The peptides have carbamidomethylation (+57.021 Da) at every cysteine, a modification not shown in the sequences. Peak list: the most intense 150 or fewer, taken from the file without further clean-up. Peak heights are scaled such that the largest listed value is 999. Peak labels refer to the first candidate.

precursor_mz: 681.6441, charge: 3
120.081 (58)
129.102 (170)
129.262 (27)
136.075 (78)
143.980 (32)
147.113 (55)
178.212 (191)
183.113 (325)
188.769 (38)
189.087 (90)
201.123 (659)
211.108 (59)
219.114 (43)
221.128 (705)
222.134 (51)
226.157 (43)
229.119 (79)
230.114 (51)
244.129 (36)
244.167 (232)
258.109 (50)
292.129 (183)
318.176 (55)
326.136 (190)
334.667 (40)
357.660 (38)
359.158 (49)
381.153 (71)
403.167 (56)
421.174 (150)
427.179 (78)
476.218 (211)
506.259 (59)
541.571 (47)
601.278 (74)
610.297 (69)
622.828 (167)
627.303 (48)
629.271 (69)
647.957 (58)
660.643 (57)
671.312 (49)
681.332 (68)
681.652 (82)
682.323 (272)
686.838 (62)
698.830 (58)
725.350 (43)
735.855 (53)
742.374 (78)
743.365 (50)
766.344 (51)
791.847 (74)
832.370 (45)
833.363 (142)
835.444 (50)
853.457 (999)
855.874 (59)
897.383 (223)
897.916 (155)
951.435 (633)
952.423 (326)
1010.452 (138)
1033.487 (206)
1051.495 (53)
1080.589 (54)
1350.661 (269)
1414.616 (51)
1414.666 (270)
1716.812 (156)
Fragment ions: imm(F) at 120.081; y1-18 at 129.102; y1 at 147.113; a2 at 221.128; a2 isotope at 222.134; y2-17 at 244.129; y3 at 318.176; internal DQH at 381.153; y5 at 506.259; a5 at 601.278; b5 at 629.271; p^3+ at 681.652; y13-18^2+ at 698.830; y8-64 at 833.363; y16^2+ at 897.916; y9 at 1010.452; b9 at 1033.487; y13 at 1414.666
Top hit: TFDQHPLGHLDEM(+15.99)TSGNK
Estimated confidence: high, 90%
Lower-ranked matches: none
Modified residues: oxidation on M13
Chemical formula: C86H131N25O31S
Monoisotopic mass: 2041.9164 Da
Mass error: -2.9 ppm
Bonds covered: 6 of 17
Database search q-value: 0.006
Protein match: CCAAT/enhancer-binding protein zeta (LOC113505118, A0A7E5WRN4)
Position in protein: 173-190
Taxon: Trichoplusia ni
Order not fixed by the main ion series: T1-F2, D3-H5, P6-H9, L10-M13, T14-S15, G16-N17

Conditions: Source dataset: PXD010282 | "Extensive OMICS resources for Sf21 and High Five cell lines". The study's record names Spodoptera frugiperda and Trichoplusia ni. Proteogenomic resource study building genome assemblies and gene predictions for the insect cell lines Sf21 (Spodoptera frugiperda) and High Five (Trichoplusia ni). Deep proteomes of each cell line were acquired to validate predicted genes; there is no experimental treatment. Sample details: strain: High Five; material: cells; extract: tryptic peptides, high pH reversed-phase prefractionated; method: MaxQuant Andromeda peak list, HCD FTMS. The digest was prepared with trypsin. Processing: isotope clusters collapsed and converted to charge 1; other peaks left as measured.